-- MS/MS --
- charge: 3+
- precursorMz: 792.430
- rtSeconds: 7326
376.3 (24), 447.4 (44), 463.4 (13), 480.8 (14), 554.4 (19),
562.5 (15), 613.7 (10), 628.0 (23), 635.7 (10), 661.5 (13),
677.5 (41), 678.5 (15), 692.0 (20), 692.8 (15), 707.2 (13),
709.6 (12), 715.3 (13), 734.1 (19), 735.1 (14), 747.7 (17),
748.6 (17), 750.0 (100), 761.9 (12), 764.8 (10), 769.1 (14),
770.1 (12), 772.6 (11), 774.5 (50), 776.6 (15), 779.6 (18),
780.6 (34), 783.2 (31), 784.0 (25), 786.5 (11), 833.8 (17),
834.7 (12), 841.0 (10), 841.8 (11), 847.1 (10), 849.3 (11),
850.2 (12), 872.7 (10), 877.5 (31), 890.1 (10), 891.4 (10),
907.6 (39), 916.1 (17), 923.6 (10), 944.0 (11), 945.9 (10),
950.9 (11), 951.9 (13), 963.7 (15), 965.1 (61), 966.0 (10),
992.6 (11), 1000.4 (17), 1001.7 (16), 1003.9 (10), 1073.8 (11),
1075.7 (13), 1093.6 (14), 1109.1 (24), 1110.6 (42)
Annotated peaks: 376.3 y1 | 447.4 y2 | 554.4 b5++ | 562.5 y3 | 628.0 b6++ | 677.5 y4 | 678.5 y4 iso1 | 750.0 b8++ | 786.5 parent-H2O+++ | 850.2 b10++ | 877.5 y6 | 907.6 b11++ | 965.1 b12++ | 992.6 y7
Assignment: (tmt)-MK(tmt)ELFFEDSIDDAK(tmt)
How sure: 99%
Bond coverage: 8 of 13
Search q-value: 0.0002
Precursor neutral mass: 2374.268 Da

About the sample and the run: Sample species: Homo sapiens. Enzyme: trypsin. Peptides were fragmented with CID and the spectra were recorded on Orbitrap Fusion Lumos. Fragments were measured at unit resolution, so match them within 0.5 m/z.